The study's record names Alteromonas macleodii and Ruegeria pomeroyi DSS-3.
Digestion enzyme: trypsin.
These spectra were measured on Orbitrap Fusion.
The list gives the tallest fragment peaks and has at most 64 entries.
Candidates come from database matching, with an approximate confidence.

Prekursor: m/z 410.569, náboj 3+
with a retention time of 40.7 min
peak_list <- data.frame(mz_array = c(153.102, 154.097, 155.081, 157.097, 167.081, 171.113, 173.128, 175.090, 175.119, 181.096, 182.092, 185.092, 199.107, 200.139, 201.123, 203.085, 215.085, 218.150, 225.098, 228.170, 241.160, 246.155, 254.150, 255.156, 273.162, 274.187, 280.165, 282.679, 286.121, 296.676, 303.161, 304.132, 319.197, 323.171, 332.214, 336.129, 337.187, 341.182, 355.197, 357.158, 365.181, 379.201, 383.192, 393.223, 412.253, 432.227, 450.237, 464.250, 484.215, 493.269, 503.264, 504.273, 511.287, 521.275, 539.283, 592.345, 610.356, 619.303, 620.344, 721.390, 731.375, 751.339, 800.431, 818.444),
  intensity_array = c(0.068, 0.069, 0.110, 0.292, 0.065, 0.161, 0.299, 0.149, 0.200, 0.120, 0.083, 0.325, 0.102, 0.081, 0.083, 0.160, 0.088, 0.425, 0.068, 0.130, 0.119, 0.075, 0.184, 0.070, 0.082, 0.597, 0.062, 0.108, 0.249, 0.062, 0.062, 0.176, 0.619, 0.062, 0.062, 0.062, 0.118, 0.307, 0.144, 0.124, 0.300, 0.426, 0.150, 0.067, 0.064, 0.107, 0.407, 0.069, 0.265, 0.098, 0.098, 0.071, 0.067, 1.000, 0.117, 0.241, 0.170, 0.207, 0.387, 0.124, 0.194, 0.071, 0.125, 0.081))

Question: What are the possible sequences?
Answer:
1) VKPSPTVAMTAK, probability 99%

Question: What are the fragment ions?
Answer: 218.150 is y(2)+, 319.197 is y(3)+, 450.237 is y(4)+, 521.275 is y(5)+, 620.344 is y(6)+, 721.390 is y(7)+, 818.444 is y(8)+, 228.170 is b(2)+, 412.253 is b(4)+, 255.156 is b(5)++, 610.356 is b(6)+, 200.139 is y(2)-H2O+, 201.123 is y(2)-NH3+, 432.227 is y(4)-H2O+, 503.264 is y(5)-H2O+, 800.431 is y(8)-H2O+, 246.155 is b(5)-H2O++, 592.345 is b(6)-H2O+, 296.676 is b(6)-H2O++, 286.121 is internal AMT-H2O, 304.132 is internal AMT, 383.192 is internal PSPT

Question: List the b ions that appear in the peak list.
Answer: b2, b4, b5 and b6.

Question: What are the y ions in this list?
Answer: y2, y3, y4, y5, y6, y7 and y8.

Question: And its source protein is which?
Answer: Aminotransferase (aspC-2, Q5LTZ6, Ruegeria pomeroyi), residues 11 to 22.